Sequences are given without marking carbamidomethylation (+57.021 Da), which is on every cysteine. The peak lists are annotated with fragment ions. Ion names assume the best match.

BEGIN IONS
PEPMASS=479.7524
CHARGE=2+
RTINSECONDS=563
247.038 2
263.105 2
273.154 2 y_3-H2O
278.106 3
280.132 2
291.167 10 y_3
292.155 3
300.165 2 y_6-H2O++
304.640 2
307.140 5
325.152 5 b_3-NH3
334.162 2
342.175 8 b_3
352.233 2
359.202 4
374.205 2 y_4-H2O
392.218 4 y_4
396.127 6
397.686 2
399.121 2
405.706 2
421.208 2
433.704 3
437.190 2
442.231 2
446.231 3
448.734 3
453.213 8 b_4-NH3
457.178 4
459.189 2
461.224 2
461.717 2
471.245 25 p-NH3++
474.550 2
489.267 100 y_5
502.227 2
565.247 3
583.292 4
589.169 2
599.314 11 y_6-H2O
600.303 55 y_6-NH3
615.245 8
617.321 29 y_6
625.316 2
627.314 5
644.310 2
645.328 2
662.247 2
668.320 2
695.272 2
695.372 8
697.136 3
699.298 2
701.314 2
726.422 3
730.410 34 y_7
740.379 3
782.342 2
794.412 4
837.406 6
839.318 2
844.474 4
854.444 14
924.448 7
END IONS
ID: NNLQPTSGK
Assignment confidence: very high
Modified residues: none
Elemental formula: C39H67N13O15
Precursor error: +2.4 ppm
Intensity explained: 64%
Bonds covered: 5 of 8
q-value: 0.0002
Observed mass: 957.490 Da
Residues whose order the peaks leave open: S7-K9

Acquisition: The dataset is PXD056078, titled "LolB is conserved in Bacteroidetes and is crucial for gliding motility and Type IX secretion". Sample source (organism): Flavobacterium johnsoniae. Digestion protease: trypsin. Instrument: timsTOF Pro.